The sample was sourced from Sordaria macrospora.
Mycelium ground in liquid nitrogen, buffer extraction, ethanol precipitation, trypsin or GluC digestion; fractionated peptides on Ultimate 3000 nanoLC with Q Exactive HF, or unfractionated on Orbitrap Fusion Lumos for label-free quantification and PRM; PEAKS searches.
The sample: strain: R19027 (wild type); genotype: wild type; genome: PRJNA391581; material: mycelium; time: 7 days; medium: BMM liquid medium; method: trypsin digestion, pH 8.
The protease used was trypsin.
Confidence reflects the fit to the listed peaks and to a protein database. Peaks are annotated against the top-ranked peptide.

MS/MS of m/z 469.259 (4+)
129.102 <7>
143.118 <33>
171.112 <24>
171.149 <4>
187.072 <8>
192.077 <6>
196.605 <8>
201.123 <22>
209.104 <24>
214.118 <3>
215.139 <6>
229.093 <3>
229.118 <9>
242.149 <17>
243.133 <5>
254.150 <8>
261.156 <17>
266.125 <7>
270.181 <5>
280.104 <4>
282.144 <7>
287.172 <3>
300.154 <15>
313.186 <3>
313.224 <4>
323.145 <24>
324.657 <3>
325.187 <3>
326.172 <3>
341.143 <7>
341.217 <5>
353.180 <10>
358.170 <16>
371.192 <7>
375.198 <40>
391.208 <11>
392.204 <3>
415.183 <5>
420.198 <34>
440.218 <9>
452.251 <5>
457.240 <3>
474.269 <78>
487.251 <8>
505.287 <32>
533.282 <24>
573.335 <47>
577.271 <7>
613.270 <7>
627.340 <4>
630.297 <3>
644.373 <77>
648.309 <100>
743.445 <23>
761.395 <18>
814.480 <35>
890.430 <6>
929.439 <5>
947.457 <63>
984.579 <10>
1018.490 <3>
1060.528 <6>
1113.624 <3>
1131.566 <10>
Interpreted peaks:
m/z 261.16: y(2) +NK
m/z 375.20: y(3) +N
m/z 474.27: y(4) +V
m/z 573.34: y(5) +V
m/z 287.17: y(5)^2+
m/z 644.37: y(6) +A
m/z 743.45: y(7) +V
m/z 814.48: y(8) +A
m/z 984.58: y(10) +GI
m/z 1113.62: y(11) +E
m/z 209.10: b(2) +AH
m/z 266.13: b(3) +G
m/z 323.15: b(4) +G
m/z 420.20: b(5) +P
m/z 533.28: b(6) +I
m/z 648.31: b(7) +D
m/z 324.66: b(7)^2+
m/z 761.40: b(8) +I
m/z 890.43: b(9) +E
m/z 947.46: b(10) +G
m/z 1060.53: b(11) +I
m/z 1131.57: b(12) +A
m/z 129.10: y(1)-H2O
m/z 358.17: y(3)-NH3
m/z 457.24: y(4)-NH3
m/z 627.34: y(6)-NH3
m/z 630.30: b(7)-H2O
m/z 929.44: b(10)-H2O
m/z 392.20: a(5)
m/z 505.29: a(6)
m/z 143.12: int. GI-CO
m/z 171.11: int. GI
m/z 187.07: int. EG
m/z 201.12: int. ID-CO
m/z 214.12: int. VN
m/z 215.14: int. IE-CO
m/z 229.09: int. NN
m/z 229.12: int. ID
m/z 242.15: int. GIA
m/z 243.13: int. IE
m/z 270.18: int. VAV
m/z 282.14: int. IEG-H2O
m/z 300.15: int. IEG
m/z 313.19: int. VVN
m/z 325.19: int. GGPI
m/z 326.17: int. PID
m/z 341.22: int. GIAV
m/z 371.19: int. EGIA
m/z 415.18: int. DIEG
Peptide candidates:
#1 AHGGPIDIEGIAVAVVNNK	0.99
Mods: none
Theoretical neutral mass: 1873.0058 Da
Bond coverage: 16 of 18
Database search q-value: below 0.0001
Protein: Pathogen-related protein (SMACR_04517, A0A8S8ZL41)
Species: Sordaria macrospora
Stretches of unproven order: A1-H2, N18-K19